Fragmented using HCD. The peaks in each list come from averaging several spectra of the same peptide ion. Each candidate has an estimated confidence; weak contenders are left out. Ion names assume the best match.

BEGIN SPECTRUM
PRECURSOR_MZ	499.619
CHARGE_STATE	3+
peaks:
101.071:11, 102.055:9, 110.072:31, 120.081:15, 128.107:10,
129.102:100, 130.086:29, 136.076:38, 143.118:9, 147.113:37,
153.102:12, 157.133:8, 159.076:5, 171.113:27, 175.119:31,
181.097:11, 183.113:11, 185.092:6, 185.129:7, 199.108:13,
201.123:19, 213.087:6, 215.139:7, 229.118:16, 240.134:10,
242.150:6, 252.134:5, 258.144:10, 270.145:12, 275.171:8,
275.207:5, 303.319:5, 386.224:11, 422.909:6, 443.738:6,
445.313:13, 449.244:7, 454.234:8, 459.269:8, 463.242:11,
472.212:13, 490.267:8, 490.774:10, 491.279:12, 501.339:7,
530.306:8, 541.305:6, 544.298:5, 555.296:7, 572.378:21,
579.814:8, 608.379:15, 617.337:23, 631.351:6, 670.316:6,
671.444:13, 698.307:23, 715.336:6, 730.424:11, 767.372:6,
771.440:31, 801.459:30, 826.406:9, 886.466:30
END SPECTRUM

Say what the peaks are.
y1 at 147.113, y2 at 275.171, y4 at 501.339, y5 at 572.378, y6 at 671.444, b4 at 472.212, b6 at 698.307, b7 at 826.406, b8^2 at 463.242, b10^2 at 555.296, y1-H2O at 129.102, y1-NH3 at 130.086, y2-NH3 at 258.144, b8-H2O^2 at 454.234, a2 at 159.076, a6 at 670.316, imm. Q at 101.071, imm. E at 102.055

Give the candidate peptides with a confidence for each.
DAREPEKVALLQK
Match probability: 99%

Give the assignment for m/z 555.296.
m/z 555.296 is due to b10^2, that is, the first 10 residues (DAREPEKVAL), charge 2+.

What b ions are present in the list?
b4, b6, b7, b8 and b10.

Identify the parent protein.
Uncharacterized chaperone protein YegD (yegD, P36928), residues 315 to 327.

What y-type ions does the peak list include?
y1, y2, y4, y5 and y6.